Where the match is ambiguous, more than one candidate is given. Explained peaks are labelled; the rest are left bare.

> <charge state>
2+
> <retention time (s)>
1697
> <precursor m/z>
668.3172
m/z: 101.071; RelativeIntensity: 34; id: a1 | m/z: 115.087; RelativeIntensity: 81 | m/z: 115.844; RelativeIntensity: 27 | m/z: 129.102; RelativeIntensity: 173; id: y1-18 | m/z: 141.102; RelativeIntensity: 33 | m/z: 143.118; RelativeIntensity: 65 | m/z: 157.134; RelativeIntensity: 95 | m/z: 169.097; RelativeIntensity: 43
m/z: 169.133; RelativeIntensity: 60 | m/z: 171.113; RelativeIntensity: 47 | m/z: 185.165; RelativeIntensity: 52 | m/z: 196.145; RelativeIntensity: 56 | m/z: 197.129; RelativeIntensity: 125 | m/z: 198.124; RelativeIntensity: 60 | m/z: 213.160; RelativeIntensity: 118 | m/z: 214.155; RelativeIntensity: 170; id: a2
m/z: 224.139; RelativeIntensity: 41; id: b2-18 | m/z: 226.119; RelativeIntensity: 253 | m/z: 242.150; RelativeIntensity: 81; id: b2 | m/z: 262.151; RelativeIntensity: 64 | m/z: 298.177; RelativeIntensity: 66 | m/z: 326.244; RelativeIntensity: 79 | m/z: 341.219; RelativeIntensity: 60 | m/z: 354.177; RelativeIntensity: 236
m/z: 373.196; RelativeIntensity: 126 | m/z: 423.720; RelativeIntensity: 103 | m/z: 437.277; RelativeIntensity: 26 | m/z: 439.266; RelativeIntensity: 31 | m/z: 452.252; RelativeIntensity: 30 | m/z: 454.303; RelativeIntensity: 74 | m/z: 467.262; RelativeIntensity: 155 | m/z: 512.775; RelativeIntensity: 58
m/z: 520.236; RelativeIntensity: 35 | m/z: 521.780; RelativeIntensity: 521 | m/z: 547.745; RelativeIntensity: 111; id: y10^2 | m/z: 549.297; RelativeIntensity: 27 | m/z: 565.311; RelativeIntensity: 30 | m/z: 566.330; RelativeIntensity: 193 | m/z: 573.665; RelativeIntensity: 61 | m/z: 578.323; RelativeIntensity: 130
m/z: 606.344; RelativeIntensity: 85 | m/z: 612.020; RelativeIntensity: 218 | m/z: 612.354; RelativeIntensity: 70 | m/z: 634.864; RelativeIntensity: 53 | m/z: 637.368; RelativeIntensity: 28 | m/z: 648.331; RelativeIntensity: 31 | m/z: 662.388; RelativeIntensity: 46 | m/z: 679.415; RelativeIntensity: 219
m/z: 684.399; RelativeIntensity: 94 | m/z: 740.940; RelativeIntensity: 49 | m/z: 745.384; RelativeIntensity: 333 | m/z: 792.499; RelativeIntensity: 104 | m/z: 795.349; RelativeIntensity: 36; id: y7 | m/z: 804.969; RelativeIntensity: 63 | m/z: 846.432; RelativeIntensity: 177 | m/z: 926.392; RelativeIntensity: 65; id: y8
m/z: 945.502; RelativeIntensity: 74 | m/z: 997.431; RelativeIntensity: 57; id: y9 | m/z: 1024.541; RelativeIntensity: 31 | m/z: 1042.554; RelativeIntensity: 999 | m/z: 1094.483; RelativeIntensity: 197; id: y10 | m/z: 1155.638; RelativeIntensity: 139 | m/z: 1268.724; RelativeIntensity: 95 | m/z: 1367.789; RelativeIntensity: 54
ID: QLPAMDDAFAEK (confidence 90%)
PTMs: none | Chemical formula: C58H90N14O20S | Calculated monoisotopic mass: 1334.6177 Da | Share of listed intensity explained: 14% | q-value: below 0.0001 | Species: Akkermansia muciniphila

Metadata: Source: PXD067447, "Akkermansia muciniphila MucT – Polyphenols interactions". The sample was taken from Akkermansia muciniphila ATCC BAA-835. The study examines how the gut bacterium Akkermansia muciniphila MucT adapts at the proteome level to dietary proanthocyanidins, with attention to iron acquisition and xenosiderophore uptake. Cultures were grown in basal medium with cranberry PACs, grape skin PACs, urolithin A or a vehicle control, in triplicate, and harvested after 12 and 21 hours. Sample conditions: strain: MucT (ATCC BAA-835); material: cells; medium: basal medium; treatment: vehicle control; time: 12 h. Protease for the digest: trypsin. Mass spectrometer: Orbitrap Exploris 480. Fragmentation method: HCD.